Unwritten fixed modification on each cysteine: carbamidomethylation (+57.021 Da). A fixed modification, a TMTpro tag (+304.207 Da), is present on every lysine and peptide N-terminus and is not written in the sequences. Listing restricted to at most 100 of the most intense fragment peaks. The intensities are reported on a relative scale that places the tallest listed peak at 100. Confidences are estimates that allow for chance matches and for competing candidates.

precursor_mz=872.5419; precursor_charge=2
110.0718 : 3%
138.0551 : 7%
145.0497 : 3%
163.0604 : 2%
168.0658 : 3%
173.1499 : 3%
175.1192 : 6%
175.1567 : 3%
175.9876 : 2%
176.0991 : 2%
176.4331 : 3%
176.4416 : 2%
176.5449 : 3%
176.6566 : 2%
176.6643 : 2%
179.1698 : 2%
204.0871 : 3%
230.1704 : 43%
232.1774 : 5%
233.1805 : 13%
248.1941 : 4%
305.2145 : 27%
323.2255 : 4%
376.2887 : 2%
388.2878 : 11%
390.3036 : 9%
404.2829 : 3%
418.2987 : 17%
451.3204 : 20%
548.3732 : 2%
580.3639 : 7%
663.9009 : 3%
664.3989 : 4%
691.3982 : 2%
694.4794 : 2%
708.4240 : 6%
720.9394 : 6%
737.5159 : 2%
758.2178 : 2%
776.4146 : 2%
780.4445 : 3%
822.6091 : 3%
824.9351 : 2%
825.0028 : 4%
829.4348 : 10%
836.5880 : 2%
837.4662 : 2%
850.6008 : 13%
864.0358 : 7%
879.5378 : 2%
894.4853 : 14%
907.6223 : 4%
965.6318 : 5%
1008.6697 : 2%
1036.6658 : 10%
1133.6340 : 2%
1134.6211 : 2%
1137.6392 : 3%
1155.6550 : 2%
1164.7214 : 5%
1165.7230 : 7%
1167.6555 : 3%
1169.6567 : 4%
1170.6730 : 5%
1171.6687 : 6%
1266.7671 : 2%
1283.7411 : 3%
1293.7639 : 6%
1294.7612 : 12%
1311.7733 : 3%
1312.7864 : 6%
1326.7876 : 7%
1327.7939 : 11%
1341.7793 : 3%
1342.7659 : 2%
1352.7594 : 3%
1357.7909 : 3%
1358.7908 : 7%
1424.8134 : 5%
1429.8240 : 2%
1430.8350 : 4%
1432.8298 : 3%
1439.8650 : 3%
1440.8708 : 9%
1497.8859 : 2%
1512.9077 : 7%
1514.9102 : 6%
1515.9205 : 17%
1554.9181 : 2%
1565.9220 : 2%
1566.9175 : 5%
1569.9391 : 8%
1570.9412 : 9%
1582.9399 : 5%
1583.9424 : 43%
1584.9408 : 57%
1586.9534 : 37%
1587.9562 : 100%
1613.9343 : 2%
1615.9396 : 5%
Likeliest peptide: IKGEQEK (prob. 0.50); or LKGEQEK (prob. 0.45)
Neutral mass: 1743.069 Da
Fragment annotation (best match): tag ion 305.2145, a1 390.3036, b1 418.2987, y1 451.3204, y2 580.3639, y6 2+ 663.9009, y6 2+ isotope 664.3989, y3-NH3 691.3982, y3 708.4240, a2 822.6091, y4 837.4662, b2 850.6008, prec-NH3 2+ 864.0358, y5 894.4853, b3 907.6223, a4 1008.6697, b4 1036.6658, b5 1164.7214, b5 isotope 1165.7230, b6 1293.7639, y6 1326.7876, y6 isotope 1327.7939

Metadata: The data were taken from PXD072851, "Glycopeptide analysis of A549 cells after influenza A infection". The sample: organism: Homo sapiens; influenza A virus; strain: A549; material: cells; fraction: F14. Proteolysis was carried out with trypsin. Precursor fragmentation: HCD.